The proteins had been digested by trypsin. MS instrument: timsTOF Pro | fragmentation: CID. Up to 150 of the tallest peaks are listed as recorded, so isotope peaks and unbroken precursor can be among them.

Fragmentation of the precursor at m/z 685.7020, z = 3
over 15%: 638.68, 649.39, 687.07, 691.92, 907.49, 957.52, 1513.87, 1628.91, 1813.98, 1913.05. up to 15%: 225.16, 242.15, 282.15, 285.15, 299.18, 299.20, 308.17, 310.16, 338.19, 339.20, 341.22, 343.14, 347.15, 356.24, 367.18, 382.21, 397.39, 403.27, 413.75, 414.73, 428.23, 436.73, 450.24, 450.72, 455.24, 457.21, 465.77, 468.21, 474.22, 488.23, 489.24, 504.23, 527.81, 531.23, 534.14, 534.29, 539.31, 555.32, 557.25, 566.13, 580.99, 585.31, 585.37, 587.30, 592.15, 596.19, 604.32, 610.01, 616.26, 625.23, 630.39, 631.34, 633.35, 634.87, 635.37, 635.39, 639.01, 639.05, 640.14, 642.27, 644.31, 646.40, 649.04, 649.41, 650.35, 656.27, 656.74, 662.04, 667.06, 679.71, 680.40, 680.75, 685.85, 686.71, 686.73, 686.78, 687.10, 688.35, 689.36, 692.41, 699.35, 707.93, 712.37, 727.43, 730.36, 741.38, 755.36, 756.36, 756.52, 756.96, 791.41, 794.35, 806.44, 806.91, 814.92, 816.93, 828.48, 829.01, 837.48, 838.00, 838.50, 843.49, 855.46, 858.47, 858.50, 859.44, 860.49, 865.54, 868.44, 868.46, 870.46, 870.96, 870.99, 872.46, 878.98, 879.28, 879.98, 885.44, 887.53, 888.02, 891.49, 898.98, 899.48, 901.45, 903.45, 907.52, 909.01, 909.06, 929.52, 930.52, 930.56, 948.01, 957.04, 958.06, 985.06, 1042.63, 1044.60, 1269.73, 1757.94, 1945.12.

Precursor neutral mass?
Taking the proton mass 1.00728 off the m/z and then multiplying by 3 gives 2054.084 Da.

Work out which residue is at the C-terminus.
K, lysine.

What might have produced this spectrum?
* AAVGQDMINLLAPDKDKQK (confidence 0.99)

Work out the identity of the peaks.
ion	m/z
b4	299.18
y3	403.27
internal QDMI	488.23
y11++	635.37
y5	646.40
y18+++	662.04
p-H2O+++	679.71
y12++	691.92
y12++ isotope	692.41
internal PDKDKQ	712.37
y14-NH3++	806.44
y15-NH3++	870.46
y15++	878.98
y16-NH3++	898.98
y16-NH3++ isotope	899.48
y16++	907.49
y8	929.52
y11	1269.73
y13	1513.87
y16	1813.98
y17	1913.05